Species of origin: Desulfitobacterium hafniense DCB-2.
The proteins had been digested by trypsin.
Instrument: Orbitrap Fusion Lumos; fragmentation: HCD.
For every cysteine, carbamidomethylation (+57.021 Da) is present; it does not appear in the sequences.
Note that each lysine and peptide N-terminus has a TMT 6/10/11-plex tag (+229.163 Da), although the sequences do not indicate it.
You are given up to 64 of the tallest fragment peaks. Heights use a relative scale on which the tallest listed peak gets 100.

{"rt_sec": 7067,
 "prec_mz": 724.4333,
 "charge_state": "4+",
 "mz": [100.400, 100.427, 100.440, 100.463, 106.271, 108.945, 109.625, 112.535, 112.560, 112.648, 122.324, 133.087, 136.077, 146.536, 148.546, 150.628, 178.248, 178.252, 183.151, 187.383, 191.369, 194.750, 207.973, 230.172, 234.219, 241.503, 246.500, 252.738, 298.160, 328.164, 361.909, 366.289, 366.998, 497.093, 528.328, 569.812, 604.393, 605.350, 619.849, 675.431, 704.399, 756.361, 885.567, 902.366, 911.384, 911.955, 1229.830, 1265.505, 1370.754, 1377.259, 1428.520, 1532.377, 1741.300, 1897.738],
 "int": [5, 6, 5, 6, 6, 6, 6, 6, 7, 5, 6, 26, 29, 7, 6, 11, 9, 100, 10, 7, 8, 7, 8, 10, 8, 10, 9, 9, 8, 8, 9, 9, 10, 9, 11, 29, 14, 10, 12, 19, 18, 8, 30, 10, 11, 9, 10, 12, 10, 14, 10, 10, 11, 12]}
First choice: LQDHSATVGVIGLGYVGLPLAVEK
Match probability: 0.90
PTMs: only the fixed ones
Calculated monoisotopic mass: 2893.6683 Da
Precursor mass error: +12.4 ppm
Share of listed intensity explained: 22%
Bonds covered: 5 of 23
Protein: Nucleotide sugar dehydrogenase (Dhaf_4504, B8FWK7)
Protein's organism: Desulfitobacterium hafniense
Measured neutral mass: 2893.704 Da
Labelled peaks:
- 136.077: imm Y
- 230.172: tag ion
- 569.812: b9++
- 604.393: y3+
- 675.431: y4+
- 704.399: b12++
- 885.567: y6+